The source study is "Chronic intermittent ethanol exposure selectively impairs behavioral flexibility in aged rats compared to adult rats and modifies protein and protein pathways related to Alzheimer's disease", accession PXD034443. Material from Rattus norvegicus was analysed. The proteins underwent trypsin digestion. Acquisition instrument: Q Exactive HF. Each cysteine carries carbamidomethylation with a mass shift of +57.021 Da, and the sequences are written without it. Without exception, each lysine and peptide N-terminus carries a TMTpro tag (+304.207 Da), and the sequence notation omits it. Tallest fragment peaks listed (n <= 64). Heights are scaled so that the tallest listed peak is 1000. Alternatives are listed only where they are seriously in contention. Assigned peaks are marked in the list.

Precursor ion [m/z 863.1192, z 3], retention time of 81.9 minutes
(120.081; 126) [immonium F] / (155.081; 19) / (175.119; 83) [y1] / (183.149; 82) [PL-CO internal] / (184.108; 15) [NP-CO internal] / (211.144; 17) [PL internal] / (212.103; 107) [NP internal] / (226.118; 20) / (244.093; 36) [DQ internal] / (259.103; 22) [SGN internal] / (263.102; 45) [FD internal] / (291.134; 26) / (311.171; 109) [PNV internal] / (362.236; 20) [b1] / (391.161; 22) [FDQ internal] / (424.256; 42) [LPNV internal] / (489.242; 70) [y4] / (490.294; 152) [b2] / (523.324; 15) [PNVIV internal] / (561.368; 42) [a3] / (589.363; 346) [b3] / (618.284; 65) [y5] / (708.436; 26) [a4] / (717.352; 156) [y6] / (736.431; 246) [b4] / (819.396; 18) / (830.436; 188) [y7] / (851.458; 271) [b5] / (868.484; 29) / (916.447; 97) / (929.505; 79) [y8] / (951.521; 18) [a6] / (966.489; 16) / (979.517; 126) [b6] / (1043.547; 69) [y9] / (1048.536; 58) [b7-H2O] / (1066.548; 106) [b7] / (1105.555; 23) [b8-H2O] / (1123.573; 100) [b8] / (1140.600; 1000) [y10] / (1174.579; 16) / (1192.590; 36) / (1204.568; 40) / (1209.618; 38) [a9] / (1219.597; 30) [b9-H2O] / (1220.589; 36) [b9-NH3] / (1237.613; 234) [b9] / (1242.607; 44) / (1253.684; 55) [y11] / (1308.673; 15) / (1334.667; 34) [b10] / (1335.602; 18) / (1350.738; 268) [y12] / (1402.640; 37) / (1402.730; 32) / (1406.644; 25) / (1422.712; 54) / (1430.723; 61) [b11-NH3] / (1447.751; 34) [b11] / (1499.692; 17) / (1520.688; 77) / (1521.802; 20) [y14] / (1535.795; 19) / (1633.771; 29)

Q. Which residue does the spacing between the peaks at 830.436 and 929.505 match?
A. With a residue mass of 99.068, valine (V) matches the gap of 99.069.

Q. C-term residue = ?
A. R (arginine).

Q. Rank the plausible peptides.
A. GQVFDQSGNPLPNVIVEAQDR
Assignment confidence: 99%
Other candidates: none close

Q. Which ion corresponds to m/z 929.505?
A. That peak, m/z 929.505, is y8: the last 8 residues (VIVEAQDR), charge 1+.

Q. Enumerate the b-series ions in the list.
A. b1, b2, b3, b4, b5, b6, b7, b8, b9, b10 and b11.